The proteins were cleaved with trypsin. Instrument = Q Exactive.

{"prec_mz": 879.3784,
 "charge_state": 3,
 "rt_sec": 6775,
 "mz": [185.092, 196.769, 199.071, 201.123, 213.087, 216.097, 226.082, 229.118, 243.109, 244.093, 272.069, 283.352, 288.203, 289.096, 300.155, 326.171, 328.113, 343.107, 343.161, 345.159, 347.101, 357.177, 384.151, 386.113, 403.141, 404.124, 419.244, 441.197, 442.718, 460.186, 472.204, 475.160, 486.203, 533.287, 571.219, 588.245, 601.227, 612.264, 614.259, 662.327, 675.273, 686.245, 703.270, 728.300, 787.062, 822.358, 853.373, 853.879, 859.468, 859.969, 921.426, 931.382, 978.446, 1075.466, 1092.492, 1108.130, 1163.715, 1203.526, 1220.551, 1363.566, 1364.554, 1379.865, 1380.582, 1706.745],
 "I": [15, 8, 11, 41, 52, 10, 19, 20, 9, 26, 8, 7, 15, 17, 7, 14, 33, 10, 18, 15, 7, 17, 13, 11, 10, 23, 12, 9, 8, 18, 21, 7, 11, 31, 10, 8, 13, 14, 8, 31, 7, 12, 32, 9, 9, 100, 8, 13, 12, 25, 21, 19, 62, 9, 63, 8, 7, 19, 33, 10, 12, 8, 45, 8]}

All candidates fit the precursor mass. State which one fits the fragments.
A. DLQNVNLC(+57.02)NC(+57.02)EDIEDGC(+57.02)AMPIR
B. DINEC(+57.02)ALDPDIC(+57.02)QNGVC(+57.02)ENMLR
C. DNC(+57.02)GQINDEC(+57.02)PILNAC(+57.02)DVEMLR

B fits best. b and y ions with a match: 3 for A, 16 for B and 2 for C.

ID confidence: confident
Matched peaks: 288.203 -> y2 +LR | 419.244 -> y3 +M | 533.287 -> y4 +N | 662.327 -> y5 +E | 822.358 -> y6 +C(+57.02) | 921.426 -> y7 +V | 978.446 -> y8 +G | 1092.492 -> y9 +N | 1220.551 -> y10 +Q | 1380.582 -> y11 +C(+57.02) | 853.373 -> y14^2+ +PDI | 229.118 -> b2 +DI | 343.161 -> b3 +N | 472.204 -> b4 +E | 703.270 -> b6 +C(+57.02)A | 931.382 -> b8 +LD | 1075.466 -> y9-NH3 | 1203.526 -> y10-NH3 | 1363.566 -> y11-NH3 | 686.245 -> b6-NH3 | 201.123 -> a2 | 675.273 -> a6 | 185.092 -> int(DP-CO) | 213.087 -> int(DP) | 216.097 -> int(NE-CO) | 226.082 -> int(NE-H2O) | 243.109 -> int(QN) | 244.093 -> int(NE) | 289.096 -> int(C(+57.02)Q) | 300.155 -> int(ALD) | 326.171 -> int(LDP) | 328.113 -> int(DPD) | 345.159 -> int(C(+57.02)AL) | 357.177 -> int(INE) | 386.113 -> int(NEC(+57.02)-H2O) | 403.141 -> int(C(+57.02)QN) | 404.124 -> int(NEC(+57.02)) | 441.197 -> int(LDPD) | 460.186 -> int(C(+57.02)ALD) | 475.160 -> int(NEC(+57.02)A) | 486.203 -> int(PDIC(+57.02)) | 614.259 -> int(PDIC(+57.02)Q) | 728.300 -> int(PDIC(+57.02)QN) | 853.879 -> y14^2+ isotope